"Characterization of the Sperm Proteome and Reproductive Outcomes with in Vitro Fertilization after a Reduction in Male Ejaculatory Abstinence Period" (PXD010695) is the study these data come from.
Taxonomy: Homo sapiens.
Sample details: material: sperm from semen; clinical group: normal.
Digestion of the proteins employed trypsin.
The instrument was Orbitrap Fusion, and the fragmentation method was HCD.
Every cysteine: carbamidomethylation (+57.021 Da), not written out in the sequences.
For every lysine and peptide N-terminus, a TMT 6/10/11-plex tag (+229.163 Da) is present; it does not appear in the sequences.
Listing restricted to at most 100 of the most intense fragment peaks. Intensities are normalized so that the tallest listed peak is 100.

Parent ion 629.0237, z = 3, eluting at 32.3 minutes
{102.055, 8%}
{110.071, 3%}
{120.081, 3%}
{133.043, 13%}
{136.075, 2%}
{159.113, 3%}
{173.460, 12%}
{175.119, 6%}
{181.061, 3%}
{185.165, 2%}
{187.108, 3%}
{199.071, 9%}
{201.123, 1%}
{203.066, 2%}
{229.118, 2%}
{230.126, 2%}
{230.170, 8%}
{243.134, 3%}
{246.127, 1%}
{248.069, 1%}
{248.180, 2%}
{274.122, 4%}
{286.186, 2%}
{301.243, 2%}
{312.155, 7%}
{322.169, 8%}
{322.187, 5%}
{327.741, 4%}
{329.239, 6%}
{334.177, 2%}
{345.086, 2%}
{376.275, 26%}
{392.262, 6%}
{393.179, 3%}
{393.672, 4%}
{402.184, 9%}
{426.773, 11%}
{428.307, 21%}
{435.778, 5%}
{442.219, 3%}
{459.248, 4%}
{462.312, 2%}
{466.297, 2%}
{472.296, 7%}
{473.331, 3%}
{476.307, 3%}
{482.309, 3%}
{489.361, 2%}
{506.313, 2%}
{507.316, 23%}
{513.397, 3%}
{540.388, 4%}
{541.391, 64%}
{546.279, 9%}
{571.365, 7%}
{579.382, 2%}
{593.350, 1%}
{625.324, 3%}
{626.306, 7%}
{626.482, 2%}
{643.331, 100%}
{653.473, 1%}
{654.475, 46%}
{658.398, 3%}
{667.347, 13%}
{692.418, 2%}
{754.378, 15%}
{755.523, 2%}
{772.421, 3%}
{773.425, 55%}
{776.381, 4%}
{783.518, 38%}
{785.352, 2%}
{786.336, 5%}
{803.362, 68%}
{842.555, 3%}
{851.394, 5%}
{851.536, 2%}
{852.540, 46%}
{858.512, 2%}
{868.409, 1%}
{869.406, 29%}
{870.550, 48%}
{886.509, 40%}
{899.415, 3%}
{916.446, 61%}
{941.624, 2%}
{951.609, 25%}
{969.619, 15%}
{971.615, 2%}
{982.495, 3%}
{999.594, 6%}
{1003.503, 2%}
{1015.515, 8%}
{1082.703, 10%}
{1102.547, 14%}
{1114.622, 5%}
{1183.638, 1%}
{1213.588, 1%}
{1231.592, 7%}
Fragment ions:
| m/z | ion |
|---|---|
| 175.119 | y1+ +R |
| 322.187 | y2+ +F |
| 459.248 | y3+ +H |
| 230.126 | y3++ |
| 546.279 | y4+ +S |
| 643.331 | y5+ +P |
| 322.169 | y5++ |
| 803.362 | y6+ +C |
| 402.184 | y6++ |
| 916.446 | y7+ +L |
| 1015.515 | y8+ +V |
| 1102.547 | y9+ +S |
| 1231.592 | y10+ +E |
| 329.239 | b1+ +V |
| 428.307 | b2+ +V |
| 541.391 | b3+ +I |
| 654.475 | b4+ +I |
| 783.518 | b5+ +E |
| 870.550 | b6+ +S |
| 969.619 | b7+ +V |
| 1082.703 | b8+ +L |
| 442.219 | y3-NH3+ |
| 625.324 | y5-H2O+ |
| 626.306 | y5-NH3+ |
| 785.352 | y6-H2O+ |
| 786.336 | y6-NH3+ |
| 393.179 | y6-H2O++ |
| 393.672 | y6-NH3++ |
| 899.415 | y7-NH3+ |
| 1213.588 | y10-H2O+ |
| 852.540 | b6-H2O+ |
| 951.609 | b7-H2O+ |
| 301.243 | a1+ |
| 513.397 | a3+ |
| 626.482 | a4+ |
| 755.523 | a5+ |
| 842.555 | a6+ |
| 941.624 | a7+ |
| 159.113 | SV-CO internal |
| 187.108 | SV internal |
| 243.134 | IE internal |
| 246.127 | LC-CO internal |
| 274.122 | LC internal |
| 102.055 | imm E |
| 110.071 | imm H |
| 120.081 | imm F |
| 133.043 | imm C(cam) |
| 230.170 | tag ion |
Leading candidate: VVIIESVLCPSHFR
Confidence: almost certain, 99%
Precursor mass error: -0.1 ppm
Intensity explained: 67%
Bond coverage: 13 of 13
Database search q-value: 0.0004
From protein: Actin-related protein 10 (ACTR10, Q9NZ32)
Position in protein: 89-102
Organism: Homo sapiens
Measured neutral mass: 1884.049 Da
Order taken from the database: none